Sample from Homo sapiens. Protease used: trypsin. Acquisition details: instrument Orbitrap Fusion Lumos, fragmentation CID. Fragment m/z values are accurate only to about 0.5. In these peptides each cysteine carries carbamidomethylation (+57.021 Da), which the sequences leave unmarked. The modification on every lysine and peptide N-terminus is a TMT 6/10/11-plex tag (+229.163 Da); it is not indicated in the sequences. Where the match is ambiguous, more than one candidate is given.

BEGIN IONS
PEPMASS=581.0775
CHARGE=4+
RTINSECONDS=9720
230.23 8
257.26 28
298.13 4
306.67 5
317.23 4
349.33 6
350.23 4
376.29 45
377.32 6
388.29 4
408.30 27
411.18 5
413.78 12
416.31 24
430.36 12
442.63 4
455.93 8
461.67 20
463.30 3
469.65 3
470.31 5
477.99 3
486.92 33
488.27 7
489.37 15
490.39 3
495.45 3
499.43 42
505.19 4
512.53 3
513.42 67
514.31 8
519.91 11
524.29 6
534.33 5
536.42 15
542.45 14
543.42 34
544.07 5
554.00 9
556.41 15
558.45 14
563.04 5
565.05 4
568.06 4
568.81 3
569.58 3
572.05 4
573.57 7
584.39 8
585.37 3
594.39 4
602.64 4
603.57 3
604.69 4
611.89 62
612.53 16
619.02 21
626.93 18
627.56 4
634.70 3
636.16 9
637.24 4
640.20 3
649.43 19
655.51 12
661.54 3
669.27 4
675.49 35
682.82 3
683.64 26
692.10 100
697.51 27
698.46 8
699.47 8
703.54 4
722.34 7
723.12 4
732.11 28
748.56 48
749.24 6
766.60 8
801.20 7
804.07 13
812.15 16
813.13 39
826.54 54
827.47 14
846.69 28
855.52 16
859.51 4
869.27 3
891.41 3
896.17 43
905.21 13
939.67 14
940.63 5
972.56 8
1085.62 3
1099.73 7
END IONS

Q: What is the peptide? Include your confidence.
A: SVPAIEICHLLCSVHK - firm

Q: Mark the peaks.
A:
- y_2^2 or b_3^2, 257.26
- b_1, 317.23
- y_1, 376.29
- y_1+i, 377.32
- a_2, 388.29
- y_8^3, 408.30
- b_2, 416.31
- y_5^2, 430.36
- y_6^2, 486.92
- y_10^3, 499.43
- y_2 or b_3, 513.42
- y_7^2, 543.42
- a_4, 556.41
- b_4, 584.39
- b_4+i, 585.37
- y_8^2, 611.89
- y_3, 612.53
- b_9^2, 619.02
- y_14^3, 636.16
- b_15^3, 649.43
- b_10^2, 675.49
- y_9^2, 692.10
- b_5, 697.51
- b_5+i, 698.46
- y_4, 699.47
- b_11^2, 732.11
- y_10^2, 748.56
- b_12^2, 812.15
- y_11^2, 813.13
- b_6, 826.54
- b_6+i, 827.47
- b_13-H2O^2, 846.69
- b_13^2, 855.52
- y_5, 859.51
- b_14-H2O^2 or y_13-H2O^2, 896.17
- y_13^2 or b_14^2, 905.21
- b_7, 939.67
- b_7+i, 940.63
- y_6, 972.56
- y_7, 1085.62
- b_8, 1099.73